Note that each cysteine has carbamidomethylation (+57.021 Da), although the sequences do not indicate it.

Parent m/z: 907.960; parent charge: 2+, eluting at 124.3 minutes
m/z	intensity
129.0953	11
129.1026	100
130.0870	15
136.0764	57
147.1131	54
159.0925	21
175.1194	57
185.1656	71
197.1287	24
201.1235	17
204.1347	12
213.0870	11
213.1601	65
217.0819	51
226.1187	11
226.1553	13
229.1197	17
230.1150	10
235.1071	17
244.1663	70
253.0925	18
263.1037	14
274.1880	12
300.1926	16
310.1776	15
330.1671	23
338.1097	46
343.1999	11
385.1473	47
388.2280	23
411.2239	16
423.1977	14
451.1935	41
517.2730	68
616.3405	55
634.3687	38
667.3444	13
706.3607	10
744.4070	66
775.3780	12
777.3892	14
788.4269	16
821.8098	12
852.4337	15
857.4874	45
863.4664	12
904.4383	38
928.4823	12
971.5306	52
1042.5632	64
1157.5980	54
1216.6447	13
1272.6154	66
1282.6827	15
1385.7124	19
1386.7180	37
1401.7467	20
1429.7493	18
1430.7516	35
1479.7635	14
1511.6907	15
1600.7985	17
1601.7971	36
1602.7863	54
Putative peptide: LVSELDDANLQVENVR with an M+1 precursor 0.90
Modifications: none | Theoretical neutral mass: 1812.9218 Da | Intensity explained: 48% | Organism: Homo sapiens | Neutral mass: 1813.905 Da (M+1 peak) | Order taken from the database: L1-V2
Fragment assignments:
175.1194	y1
185.1656	a2
201.1235	int LD-28
213.1601	b2
217.0819	int SE
229.1197	int LD
274.1880	y2
300.1926	b3
330.1671	int SEL
388.2280	y3
411.2239	b4-18
517.2730	y4
616.3405	y5
744.4070	y6
857.4874	y7
971.5306	y8
1042.5632	y9
1157.5980	y10
1272.6154	y11
1385.7124	y12
1386.7180	y12 13C
1601.7971	y14

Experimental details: The biological source of the sample is Homo sapiens. The sample: material: colon mucosa biopsy (sigmoid); clinical group: healthy control; method: nanoLC C18, Q Exactive Plus, positive DDA, label-free. The peptides result from digestion with trypsin. Precursors were fragmented using HCD.